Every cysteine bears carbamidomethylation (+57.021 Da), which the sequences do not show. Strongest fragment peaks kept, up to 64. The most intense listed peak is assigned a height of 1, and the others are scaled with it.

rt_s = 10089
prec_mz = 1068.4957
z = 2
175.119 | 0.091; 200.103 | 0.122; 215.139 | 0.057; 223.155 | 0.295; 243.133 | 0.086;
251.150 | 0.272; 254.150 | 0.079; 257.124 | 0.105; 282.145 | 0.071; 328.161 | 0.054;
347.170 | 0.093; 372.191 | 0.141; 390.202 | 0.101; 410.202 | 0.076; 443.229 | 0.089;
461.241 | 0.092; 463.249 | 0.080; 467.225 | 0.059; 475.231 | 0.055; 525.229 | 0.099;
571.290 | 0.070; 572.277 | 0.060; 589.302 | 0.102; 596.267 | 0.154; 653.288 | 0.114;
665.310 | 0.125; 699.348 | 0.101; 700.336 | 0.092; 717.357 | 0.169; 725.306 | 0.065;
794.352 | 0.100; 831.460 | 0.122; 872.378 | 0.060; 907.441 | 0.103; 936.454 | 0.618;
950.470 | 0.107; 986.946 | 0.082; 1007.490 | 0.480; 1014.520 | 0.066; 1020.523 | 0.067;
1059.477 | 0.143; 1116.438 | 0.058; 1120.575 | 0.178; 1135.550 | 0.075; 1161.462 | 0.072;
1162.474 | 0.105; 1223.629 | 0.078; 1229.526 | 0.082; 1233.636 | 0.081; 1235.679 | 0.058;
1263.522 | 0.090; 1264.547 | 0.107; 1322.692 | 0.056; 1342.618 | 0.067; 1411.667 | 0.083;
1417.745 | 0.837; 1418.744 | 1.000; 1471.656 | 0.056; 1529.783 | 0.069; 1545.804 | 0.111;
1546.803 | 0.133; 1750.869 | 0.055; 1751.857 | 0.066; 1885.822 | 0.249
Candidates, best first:
#1 HITDEEFEDILESDTSQK: 0.90
Calculated monoisotopic mass: 2134.9542 Da; Mass error: +10.6 ppm; Intensity explained: 25%; Cleavages seen: 11 of 17; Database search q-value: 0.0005; Residues the ladder does not order: H1-I2, T3-D4, S13-D14, T15-K18
Ion assignments: 223.16 [a(2)], 251.15 [b(2)], 463.25 [y(4)], 467.23 [b(4)], 596.27 [b(5)], 665.31 [y(6)], 725.31 [b(6)], 794.35 [y(7)], 872.38 [b(7)], 907.44 [y(8)], 1020.52 [y(9)], 1059.48 [precursor-H2O(2+)], 1116.44 [b(9)], 1135.55 [y(10)], 1229.53 [b(10)], 1342.62 [b(11)], 1411.67 [y(12)], 1471.66 [b(12)], 1885.82 [y(16)]

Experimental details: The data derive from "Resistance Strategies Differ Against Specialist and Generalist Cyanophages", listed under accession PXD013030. Sample details: organism: Synechococcus; treatment: cyanophage infection. The digest was prepared with trypsin. Run on Q Exactive, fragmented with HCD.